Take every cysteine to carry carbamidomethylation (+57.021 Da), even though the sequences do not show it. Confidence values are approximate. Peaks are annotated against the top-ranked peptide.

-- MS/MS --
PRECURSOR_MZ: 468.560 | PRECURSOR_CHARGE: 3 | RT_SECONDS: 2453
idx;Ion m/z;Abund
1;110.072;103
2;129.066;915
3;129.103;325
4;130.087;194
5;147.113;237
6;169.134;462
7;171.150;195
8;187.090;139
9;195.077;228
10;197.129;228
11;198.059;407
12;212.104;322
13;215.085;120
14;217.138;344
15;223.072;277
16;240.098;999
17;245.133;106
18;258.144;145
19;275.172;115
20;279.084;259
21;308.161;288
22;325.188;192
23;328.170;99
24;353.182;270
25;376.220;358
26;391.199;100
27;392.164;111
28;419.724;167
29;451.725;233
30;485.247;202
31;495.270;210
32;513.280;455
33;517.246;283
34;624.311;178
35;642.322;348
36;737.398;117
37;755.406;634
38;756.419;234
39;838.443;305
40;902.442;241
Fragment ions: y1 +K (147.113) | y2 +Q (275.172) | y3 +T (376.220) | y4 +H (513.280) | y5 +E (642.322) | y6 +L (755.406) | y7 +M(+15.99) (902.442) | y7(2+) (451.725) | y8(2+) +M (517.246) | y1-H2O (129.103) | y1-NH3 (130.087) | y2-NH3 (258.144) | y4-H2O (495.270) | y5-H2O (624.311) | y6-H2O (737.398) | y7-CH4SO (838.443) | y7-CH4SO(2+) (419.724) | y8-CH4SO(2+) (485.247) | b2-H2O (240.098) | b3-H2O (353.182) | int(IM-CO) (217.138) | int(IM) (245.133) | int(MM(+15.99)) (279.084) | immonium H (110.072)
Leading candidate: EQIMM(+15.99)LEHTQK, 99%
Modified residues: oxidation on M5 | Molecular formula: C58H98N16O20S2 | Explained intensity: 61% | Neutral mass: 1402.658 Da

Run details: The biological material was derived from Homo sapiens. Digestion of the proteins employed trypsin. Fragment ions were generated by HCD.